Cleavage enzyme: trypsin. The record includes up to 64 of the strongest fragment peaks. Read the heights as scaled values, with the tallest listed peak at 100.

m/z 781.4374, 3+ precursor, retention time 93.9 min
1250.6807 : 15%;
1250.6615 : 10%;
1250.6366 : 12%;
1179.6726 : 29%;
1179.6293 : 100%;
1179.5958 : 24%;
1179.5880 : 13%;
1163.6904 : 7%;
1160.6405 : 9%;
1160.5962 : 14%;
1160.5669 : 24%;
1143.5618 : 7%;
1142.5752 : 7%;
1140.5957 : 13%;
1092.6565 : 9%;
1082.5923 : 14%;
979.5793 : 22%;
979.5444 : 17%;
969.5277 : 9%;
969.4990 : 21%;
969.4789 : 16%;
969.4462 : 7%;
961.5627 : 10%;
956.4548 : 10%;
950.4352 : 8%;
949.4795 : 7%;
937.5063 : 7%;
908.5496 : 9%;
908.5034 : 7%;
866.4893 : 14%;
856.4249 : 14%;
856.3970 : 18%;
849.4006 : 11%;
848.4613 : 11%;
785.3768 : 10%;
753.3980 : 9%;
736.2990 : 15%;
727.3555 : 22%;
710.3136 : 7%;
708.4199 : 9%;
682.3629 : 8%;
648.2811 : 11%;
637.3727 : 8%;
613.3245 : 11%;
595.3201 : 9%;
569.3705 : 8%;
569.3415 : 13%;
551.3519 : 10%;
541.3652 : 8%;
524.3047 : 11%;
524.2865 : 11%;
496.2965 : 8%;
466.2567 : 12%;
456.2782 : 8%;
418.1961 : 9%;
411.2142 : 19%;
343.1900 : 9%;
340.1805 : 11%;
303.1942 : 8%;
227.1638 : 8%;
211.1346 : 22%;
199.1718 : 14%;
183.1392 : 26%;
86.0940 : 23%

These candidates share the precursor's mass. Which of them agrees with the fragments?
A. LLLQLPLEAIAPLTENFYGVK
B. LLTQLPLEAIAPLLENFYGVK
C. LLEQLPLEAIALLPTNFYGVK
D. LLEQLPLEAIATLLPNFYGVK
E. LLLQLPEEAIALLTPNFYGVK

B
The number of matched b and y ions is 3 for A, 13 for B, 2 for C, 3 for D and 2 for E.

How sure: 0.99
Assigned peaks:
| m/z | ion |
|---|---|
| 466.2567 | y4 |
| 613.3245 | y5 |
| 856.4249 | y7 |
| 969.4990 | y8 |
| 1082.5923 | y9 |
| 1179.6293 | y10 |
| 1250.6807 | y11 |
| 456.2782 | b4 |
| 569.3705 | b5 |
| 908.5496 | b8 |
| 979.5793 | b9 |
| 1092.6565 | b10 |
| 1163.6904 | b11 |
| 551.3519 | b5-H2O |
| 961.5627 | b9-H2O |
| 541.3652 | a5 |
| 524.3047 | internal-PLEAI |
| 86.0940 | immonium L/I |